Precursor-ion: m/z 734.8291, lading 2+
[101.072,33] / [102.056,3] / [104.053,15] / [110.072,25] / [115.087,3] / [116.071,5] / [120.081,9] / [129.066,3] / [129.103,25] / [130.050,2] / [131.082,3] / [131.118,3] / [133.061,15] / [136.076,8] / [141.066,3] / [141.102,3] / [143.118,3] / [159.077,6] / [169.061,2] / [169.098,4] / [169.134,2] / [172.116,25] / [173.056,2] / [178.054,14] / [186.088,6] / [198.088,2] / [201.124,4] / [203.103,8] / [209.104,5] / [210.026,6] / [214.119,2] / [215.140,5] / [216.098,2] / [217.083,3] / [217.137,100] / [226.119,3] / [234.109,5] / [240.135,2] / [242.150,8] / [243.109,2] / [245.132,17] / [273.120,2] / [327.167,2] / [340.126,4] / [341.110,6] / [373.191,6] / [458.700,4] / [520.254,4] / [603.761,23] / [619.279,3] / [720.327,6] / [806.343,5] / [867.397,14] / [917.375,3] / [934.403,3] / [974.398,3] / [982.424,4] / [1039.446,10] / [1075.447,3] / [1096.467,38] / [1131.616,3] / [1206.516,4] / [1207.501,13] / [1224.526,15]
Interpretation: MIQGGDFTRGDGTGG (99%)
Mods: none | Molecular formula: C59H93N19O23S | Error: +1.6 ppm | Backbone bonds with an ion: 9 of 14 | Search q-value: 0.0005 | Termini: one end was not made by the enzyme
Peak annotations:
[101.072,33] immonium Q / [102.056,3] ? / [104.053,15] immonium M / [110.072,25] ? / [115.087,3] ? / [116.071,5] ? / [120.081,9] immonium F / [129.066,3] ? / [129.103,25] ? / [130.050,2] ? / [131.082,3] GT-CO internal / [131.118,3] ? / [133.061,15] y2 / [136.076,8] ? / [141.066,3] GT-H2O internal / [141.102,3] ? / [143.118,3] ? / [159.077,6] GT internal / [169.061,2] ? / [169.098,4] ? / [169.134,2] ? / [172.116,25] ? / [173.056,2] GD internal / [178.054,14] ? / [186.088,6] QG internal / [198.088,2] ? / [201.124,4] ? / [203.103,8] ? / [209.104,5] ? / [210.026,6] ? / [214.119,2] ? / [215.140,5] ? / [216.098,2] y3-H2O / [217.083,3] ? / [217.137,100] a2 / [226.119,3] ? / [234.109,5] y3 / [240.135,2] ? / [242.150,8] IQ internal / [243.109,2] QGG internal / [245.132,17] b2 / [273.120,2] y4-H2O / [327.167,2] ? / [340.126,4] ? / [341.110,6] ? / [373.191,6] b3 / [458.700,4] ? / [520.254,4] DFTR internal / [603.761,23] y13-H2O^2 / [619.279,3] y7 / [720.327,6] y8 / [806.343,5] ? / [867.397,14] y9 / [917.375,3] ? / [934.403,3] ? / [974.398,3] ? / [982.424,4] y10 / [1039.446,10] y11 / [1075.447,3] ? / [1096.467,38] y12 / [1131.616,3] ? / [1206.516,4] y13-H2O / [1207.501,13] y13-NH3 / [1224.526,15] y13

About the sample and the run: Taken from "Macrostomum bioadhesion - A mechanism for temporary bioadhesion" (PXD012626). Biological source: Macrostomum lignano. Experimental condition: strain: DV1; material: tail tissue; extract: deglycosylated. The protease used was Lys-N. Acquired on Q Exactive with HCD.